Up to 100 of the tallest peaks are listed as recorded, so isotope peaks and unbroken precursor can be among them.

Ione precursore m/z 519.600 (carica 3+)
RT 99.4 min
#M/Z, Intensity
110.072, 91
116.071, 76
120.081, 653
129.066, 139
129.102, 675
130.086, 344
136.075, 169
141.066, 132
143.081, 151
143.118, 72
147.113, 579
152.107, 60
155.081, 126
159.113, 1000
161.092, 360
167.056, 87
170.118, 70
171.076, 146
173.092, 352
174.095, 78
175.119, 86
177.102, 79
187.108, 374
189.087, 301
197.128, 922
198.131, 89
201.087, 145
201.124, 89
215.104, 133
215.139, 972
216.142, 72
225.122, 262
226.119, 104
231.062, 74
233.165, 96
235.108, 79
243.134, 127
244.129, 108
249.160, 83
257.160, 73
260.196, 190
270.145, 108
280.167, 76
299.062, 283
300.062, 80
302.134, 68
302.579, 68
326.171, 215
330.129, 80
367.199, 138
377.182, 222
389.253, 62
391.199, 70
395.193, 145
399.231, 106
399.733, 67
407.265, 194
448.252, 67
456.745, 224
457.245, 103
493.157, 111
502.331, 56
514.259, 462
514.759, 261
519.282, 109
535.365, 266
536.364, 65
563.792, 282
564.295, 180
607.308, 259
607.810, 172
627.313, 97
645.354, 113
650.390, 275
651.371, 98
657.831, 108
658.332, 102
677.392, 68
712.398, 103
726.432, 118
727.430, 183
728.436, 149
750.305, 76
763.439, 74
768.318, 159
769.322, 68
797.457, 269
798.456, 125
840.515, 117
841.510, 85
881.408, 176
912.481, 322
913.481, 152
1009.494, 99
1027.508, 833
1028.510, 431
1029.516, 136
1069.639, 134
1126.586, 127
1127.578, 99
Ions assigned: 147.113 -> y(1) +K; 260.196 -> y(2) +L; 407.265 -> y(3) +F; 535.365 -> y(4) +K; 650.390 -> y(5) +D; 797.457 -> y(6) +F; 399.231 -> y(6) 2+; 912.481 -> y(7) +D; 456.745 -> y(7) 2+; 1027.508 -> y(8) +D; 514.259 -> y(8) 2+; 1126.586 -> y(9) +V; 563.792 -> y(9) 2+; 607.308 -> y(10) 2+ +S; 657.831 -> y(11) 2+ +T; 243.134 -> b(2) +EL; 129.102 -> y(1)-H2O; 130.086 -> y(1)-NH3; 389.253 -> y(3)-H2O; 1009.494 -> y(8)-H2O; 225.122 -> b(2)-H2O; 326.171 -> b(3)-H2O; 215.139 -> a(2); 159.113 -> int. SV-CO; 161.092 -> int. TS-CO; 171.076 -> int. TS-H2O; 187.108 -> int. SV; 189.087 -> int. TS; 215.104 -> int. VD; 231.062 -> int. DD; 244.129 -> int. DK; 302.134 -> int. SVD; 330.129 -> int. VDD; 391.199 -> int. FDK; 493.157 -> int. DDFD; 120.081 -> imm. F; 216.142 -> a(2) isotope; 399.733 -> y(6) 2+ isotope; 457.245 -> y(7) 2+ isotope; 514.759 -> y(8) 2+ isotope; 536.364 -> y(4) isotope; 564.295 -> y(9) 2+ isotope; 607.810 -> y(10) 2+ isotope; 658.332 -> y(11) 2+ isotope; 798.456 -> y(6) isotope; 913.481 -> y(7) isotope; 1028.510 -> y(8) isotope; 1029.516 -> y(8) 2nd isotope
Top hit: ELTSVDDFDKFLK (confidence 99%)
Modified residues: none
Formula: C71H109N15O24
Monoisotopic mass: 1555.7770 Da
Intensity explained: 65%
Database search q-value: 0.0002
Precursor neutral mass: 1555.778 Da

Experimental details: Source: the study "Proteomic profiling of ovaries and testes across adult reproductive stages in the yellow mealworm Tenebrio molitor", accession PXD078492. Species sampled: Tenebrio molitor. The proteins had been digested by trypsin. The instrument in this experiment was Q Exactive HF; ions were fragmented by HCD.